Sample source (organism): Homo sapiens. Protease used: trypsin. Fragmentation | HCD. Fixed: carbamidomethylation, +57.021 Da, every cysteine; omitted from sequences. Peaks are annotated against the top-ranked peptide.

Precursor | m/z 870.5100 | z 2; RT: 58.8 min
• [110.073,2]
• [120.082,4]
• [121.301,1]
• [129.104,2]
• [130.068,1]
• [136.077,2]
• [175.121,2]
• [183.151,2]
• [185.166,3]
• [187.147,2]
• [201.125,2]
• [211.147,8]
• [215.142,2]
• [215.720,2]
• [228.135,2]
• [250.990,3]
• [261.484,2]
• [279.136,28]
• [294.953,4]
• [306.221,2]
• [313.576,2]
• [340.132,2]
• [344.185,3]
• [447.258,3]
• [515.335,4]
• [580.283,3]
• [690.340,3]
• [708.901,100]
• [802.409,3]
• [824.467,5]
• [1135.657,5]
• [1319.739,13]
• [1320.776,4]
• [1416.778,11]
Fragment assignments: 175.121 y1+ | 183.151 a2+ | 187.147 internal LT-CO | 211.147 b2+ | 215.142 internal LT | 228.135 internal LN | 306.221 b3-H2O+ | 515.335 y4+ | 708.901 y13++ | 824.467 y7+ | 1135.657 y10+ | 1319.739 y12+ | 1320.776 b13-H2O+
Peptide: IPIPPSPLTPPDLNLR [fairly confident]
Modified residues: none; Elemental formula: C81H134N20O22; Calculated monoisotopic mass: 1738.9982 Da; Bond coverage: 7 of 15; Protein: Protein FAM217B (FAM217B, Q9NTX9); Species: Homo sapiens; Measured neutral mass: 1739.005 Da